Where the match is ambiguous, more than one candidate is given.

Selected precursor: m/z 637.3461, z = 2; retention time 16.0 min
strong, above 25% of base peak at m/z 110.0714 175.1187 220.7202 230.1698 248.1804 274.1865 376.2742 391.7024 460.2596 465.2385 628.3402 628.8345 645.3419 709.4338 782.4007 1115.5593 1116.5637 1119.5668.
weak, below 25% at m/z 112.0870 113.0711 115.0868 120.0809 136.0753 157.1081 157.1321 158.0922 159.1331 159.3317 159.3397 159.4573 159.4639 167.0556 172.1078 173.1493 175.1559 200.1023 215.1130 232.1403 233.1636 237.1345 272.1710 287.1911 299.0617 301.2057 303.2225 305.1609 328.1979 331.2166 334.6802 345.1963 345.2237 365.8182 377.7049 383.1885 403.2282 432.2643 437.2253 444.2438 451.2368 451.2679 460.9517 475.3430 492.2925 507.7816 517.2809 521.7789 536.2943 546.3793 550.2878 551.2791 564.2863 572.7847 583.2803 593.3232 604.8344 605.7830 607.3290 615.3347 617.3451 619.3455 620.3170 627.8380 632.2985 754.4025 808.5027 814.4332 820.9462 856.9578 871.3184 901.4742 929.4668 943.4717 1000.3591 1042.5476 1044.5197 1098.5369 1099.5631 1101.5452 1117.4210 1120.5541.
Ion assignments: {"110.0714": "imm(H)", "112.0870": "imm(R-NH3)", "120.0809": "imm(F)", "157.1081": "y1-H2O", "158.0922": "y1-NH3", "175.1187": "y1", "215.1130": "y2-NH3", "230.1698": "intact tag", "232.1403": "y2", "303.2225": "a1", "328.1979": "y3-NH3", "331.2166": "b1", "345.2237": "y3", "383.1885": "b5-NH3++", "391.7024": "b5++", "432.2643": "a2", "460.2596": "b2", "465.2385": "b6++", "492.2925": "y4", "517.2809": "b3", "521.7789": "b7++", "550.2878": "b8++", "617.3451": "a4", "628.3402": "precursor-H2O++", "628.8345": "precursor-NH3++", "645.3419": "b4", "754.4025": "a5", "782.4007": "b5", "814.4332": "y7", "901.4742": "a6", "929.4668": "b6", "943.4717": "y8", "1042.5476": "b7", "1099.5631": "b8"}
Candidate: [TMT6plex]-TEGQHFLGR
Certainty: secure, 99%
PTMs: a TMT 6/10/11-plex tag on the N-terminus
Formula: C53[13C]4H89N16[15N]O16
Protein: Acetylornithine aminotransferase (argD, A0A6P1ZEB4)
Position in protein: 312-320

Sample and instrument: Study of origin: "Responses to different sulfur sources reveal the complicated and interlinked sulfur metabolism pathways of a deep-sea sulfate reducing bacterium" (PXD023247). The sample was obtained from Oceanidesulfovibrio marinus. Enzyme used for proteolysis: trypsin. MS2 spectra: HCD, acquired on Q Exactive Plus.